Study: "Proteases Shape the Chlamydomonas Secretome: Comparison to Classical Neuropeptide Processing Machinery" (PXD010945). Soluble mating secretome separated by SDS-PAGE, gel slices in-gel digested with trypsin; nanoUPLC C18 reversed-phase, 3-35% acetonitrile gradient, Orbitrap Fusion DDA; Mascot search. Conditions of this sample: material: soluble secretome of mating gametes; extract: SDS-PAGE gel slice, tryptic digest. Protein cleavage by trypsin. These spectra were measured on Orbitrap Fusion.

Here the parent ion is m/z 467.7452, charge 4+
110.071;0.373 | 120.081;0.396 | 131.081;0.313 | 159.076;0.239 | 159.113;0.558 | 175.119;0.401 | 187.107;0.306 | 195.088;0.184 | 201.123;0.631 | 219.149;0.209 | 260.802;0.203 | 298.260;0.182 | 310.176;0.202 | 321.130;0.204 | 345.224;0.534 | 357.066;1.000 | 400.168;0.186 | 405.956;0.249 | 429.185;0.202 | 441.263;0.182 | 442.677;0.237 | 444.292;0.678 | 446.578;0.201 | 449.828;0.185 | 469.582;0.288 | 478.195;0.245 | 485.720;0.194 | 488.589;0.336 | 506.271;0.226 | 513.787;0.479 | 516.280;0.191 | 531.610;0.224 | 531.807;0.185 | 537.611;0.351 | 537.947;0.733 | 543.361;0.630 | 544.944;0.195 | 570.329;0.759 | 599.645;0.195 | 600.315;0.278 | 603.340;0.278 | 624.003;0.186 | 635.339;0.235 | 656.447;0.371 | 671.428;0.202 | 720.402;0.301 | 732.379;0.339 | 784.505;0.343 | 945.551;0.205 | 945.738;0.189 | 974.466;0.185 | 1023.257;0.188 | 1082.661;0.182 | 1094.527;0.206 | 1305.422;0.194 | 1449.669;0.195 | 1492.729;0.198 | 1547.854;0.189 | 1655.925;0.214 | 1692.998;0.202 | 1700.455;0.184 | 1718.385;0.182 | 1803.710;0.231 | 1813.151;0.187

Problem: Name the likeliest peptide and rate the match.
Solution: ASVFGHSM(ox)GGHGALVVGLR (prob. 0.99)

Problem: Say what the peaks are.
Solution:
y1 +R: 175.119
y3 +GL: 345.224
y4 +V: 444.292
y5 +V: 543.361
y6 +L: 656.447
y8 +GA: 784.505
y13^2+: 635.339
y14^3+ +H: 469.582
y15^2+ +G: 732.379
y15^3+: 488.589
y16^3+ +F: 537.611
y18^3+ +SV: 599.645
b2 +AS: 159.076
y13-CH4SO^2+: 603.340
a2: 131.081
int FGHS: 429.185
imm. H: 110.071
imm. F: 120.081

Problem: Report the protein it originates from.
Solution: S-formylglutathione hydrolase (CHLRE_03g158800v5, A0A2K3DW83), residues 154 to 172.